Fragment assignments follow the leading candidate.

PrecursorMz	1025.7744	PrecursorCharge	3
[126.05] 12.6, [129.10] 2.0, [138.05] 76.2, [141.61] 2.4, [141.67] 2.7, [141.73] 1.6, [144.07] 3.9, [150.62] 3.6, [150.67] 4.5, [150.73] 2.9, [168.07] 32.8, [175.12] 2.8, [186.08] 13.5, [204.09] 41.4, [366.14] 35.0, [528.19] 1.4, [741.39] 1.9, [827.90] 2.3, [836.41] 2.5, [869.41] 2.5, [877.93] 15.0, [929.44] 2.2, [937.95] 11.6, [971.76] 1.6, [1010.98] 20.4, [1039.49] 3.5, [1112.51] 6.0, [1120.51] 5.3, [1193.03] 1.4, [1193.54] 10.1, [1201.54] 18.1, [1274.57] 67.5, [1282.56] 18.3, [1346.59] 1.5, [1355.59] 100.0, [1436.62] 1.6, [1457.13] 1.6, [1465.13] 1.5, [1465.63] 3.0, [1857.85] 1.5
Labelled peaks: nothing assigned
Proposed peptide: unknown
Precursor neutral mass: 3074.301 Da

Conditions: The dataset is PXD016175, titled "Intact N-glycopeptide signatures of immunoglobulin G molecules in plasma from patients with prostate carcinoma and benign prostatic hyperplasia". Sample origin: Homo sapiens. Recorded for this sample: material: blood plasma, purified IgG; clinical group: benign prostatic hyperplasia; extract: HILIC N-glycopeptide enrichment. Proteolytic enzyme: trypsin. Tandem mass spectra were obtained on Orbitrap Fusion Lumos by means of HCD fragmentation.